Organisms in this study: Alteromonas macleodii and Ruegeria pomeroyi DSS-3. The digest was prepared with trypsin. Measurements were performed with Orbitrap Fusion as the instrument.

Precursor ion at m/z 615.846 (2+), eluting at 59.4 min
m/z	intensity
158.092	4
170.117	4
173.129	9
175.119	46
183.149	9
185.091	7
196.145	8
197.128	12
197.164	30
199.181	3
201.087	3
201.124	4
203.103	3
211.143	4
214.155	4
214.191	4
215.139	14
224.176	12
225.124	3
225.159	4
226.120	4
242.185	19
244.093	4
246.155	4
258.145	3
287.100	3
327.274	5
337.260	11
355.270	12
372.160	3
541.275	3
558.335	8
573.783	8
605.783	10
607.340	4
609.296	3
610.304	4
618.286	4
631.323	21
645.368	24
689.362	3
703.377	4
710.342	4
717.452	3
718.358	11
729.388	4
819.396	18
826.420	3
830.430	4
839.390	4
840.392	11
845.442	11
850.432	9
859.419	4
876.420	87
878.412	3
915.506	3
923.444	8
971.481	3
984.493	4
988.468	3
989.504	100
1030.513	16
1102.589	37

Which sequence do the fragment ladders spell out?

Neutral mass 1229.677 Da (precursor m/z 615.846, 2+).

y series, C-terminal end first, starting from the mass of water plus a proton (19.018):
y1 175.119: +156.101 = R
y 631.323: +456.204 = a gap, left open
y 718.358: +87.035 = S
y 819.396: +101.038 = T
y 876.420: +57.024 = G
y 989.504: +113.084 = L/I
y 1102.589: +113.085 = L/I
Intact peptide (MH+) less the final y ion: 128.10 = K

For the b series, read from the N-terminus and start from a proton (1.007):
b2 242.185: +241.178 = maybe K + L/I; order not shown
b3 355.270: +113.085 = L/I

From these steps alone: KLLGTS[gap 456.204]R. Each L may be isoleucine.

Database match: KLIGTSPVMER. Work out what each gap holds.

Gap 456.204 -> PVME (456.204)
The peptide's calculated mass is 1229.680 Da.

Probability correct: 99%
Peak identities: {"y1-NH3": 158.09, "y1": 175.12, "SP internal": 185.09, "PV internal": 197.13, "a2": 214.19, "b2-H2O": 224.18, "b2-NH3": 225.16, "b2": 242.19, "a3": 327.27, "b3-H2O": 337.26, "b3": 355.27, "y5": 631.32, "y6": 718.36, "y7": 819.40, "y8": 876.42, "y9": 989.50, "y10": 1102.59}